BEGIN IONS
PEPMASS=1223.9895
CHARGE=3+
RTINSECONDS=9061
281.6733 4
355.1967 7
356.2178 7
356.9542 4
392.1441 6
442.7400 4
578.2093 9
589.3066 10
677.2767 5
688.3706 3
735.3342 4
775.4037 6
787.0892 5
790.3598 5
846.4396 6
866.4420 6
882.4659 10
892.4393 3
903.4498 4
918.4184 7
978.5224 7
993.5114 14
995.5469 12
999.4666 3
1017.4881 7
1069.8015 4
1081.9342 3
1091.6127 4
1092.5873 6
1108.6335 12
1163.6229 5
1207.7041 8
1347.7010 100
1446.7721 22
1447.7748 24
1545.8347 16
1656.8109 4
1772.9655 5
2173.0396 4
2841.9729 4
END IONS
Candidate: LLELGGNNAIIVFEDADLNLVVPSAVFASVGTAGQR
Confidence in the match: 90%
Could also be: none found
PTMs: none
Formula: C164H265N43O52
Share of listed intensity explained: 77%
Bonds covered: 16 of 35
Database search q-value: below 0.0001
Protein match: Alpha-aminoadipic semialdehyde dehydrogenase (aldh7a1, A0A8P4GDB5)
Location: 297-332
Marked peaks:
355.1967  internal VPSA
356.2178  b_3
392.1441  internal FED
589.3066  y_6
688.3706  y_7
775.4037  y_8
846.4396  y_9
882.4659  b_9
978.5224  b_10-NH3
993.5114  y_10
995.5469  b_10
1091.6127  b_11-NH3
1092.5873  y_11
1108.6335  b_11
1163.6229  y_12
1207.7041  b_12
1347.7010  y_14
1446.7721  y_15
1447.7748  y_15 isotope
1545.8347  y_16
1772.9655  y_18

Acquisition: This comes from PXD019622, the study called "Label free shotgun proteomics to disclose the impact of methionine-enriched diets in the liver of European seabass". The sample comes from Dicentrarchus labrax. Peptides were generated by digestion with trypsin. The mass spectrometer used for acquisition was Q Exactive.